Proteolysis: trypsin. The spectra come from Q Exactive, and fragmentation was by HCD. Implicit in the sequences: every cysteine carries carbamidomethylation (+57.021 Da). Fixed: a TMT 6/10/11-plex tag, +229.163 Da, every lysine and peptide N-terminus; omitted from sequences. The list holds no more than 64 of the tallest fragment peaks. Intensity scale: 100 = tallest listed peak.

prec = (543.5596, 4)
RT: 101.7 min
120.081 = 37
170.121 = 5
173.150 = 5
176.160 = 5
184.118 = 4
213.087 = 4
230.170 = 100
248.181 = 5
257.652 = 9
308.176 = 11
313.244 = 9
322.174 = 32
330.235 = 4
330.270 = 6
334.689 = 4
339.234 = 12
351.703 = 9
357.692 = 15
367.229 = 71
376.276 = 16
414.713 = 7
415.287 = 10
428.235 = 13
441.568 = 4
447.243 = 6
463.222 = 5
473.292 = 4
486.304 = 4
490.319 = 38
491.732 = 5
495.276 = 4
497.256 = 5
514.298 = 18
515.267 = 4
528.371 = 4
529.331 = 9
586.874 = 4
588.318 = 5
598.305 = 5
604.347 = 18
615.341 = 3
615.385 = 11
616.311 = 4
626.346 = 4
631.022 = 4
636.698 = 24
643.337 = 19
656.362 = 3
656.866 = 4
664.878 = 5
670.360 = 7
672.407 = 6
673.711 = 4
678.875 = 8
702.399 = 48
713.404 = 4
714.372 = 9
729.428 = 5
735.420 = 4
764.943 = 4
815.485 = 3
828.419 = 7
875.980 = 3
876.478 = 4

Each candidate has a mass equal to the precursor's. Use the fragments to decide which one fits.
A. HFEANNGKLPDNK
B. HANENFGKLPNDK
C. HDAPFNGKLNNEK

Answer: A
Ion types: b and y; matched: 22 for A, 10 for B and 3 for C.

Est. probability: 99%
Matched peaks:
- 230.170: intact tag
- 367.229: b1
- 702.399: y4
- 490.319: y2
- 120.081: imm F
- 322.174: b3++
- 643.337: b3
- 514.298: b2
- 376.276: y1
- 357.692: b4++
- 339.234: a1
- 615.385: y7++
- 415.287: internal-GK
- 257.652: b2++
- 351.703: y4++
- 529.331: internal-NGK
- 714.372: b4
- 678.875: b8++
- 670.360: b8-NH3++
- 828.419: b5
- 414.713: b5++
- 672.407: y8++
- 463.222: b6-NH3++
- 491.732: b7-NH3++
- 588.318: y3-NH3
- 729.428: y9++
- 735.420: b9++
- 528.371: internal-GKL
- 486.304: a2
- 213.087: internal-PD
- 586.874: y6++
- 184.118: b1++
- 764.943: y10++
- 473.292: y2-NH3
- 615.341: a3
- 815.485: y5